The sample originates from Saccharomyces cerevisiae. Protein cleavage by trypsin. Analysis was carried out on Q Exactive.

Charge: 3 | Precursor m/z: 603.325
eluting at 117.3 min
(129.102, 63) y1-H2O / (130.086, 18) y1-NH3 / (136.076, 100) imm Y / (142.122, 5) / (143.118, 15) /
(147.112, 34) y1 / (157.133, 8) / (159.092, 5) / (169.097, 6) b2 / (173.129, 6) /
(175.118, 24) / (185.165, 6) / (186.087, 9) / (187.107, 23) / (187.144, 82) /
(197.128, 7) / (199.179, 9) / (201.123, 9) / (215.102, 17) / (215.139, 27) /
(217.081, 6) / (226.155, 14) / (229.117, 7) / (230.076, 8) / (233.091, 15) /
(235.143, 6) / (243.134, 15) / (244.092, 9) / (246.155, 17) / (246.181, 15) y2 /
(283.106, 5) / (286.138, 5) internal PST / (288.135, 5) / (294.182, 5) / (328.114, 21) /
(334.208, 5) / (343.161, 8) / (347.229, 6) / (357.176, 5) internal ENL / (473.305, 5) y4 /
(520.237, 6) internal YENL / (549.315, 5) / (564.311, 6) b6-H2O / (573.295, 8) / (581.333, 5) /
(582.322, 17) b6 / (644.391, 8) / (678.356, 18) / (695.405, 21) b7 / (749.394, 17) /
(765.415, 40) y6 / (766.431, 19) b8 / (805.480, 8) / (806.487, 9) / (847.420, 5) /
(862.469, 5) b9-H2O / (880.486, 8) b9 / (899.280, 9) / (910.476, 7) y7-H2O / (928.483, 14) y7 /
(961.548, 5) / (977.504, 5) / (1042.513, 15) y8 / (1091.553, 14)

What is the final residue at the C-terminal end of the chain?
K (lysine).

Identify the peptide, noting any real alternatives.
APKPSTLANYYENLVK - firm, 99%

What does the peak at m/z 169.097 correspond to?
m/z 169.097: b2, the first 2 residues (AP), charge 1+.

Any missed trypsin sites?
No site was missed.

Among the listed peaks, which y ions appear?
y1, y2, y4, y6, y7 and y8.

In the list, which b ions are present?
b2, b6, b7, b8 and b9.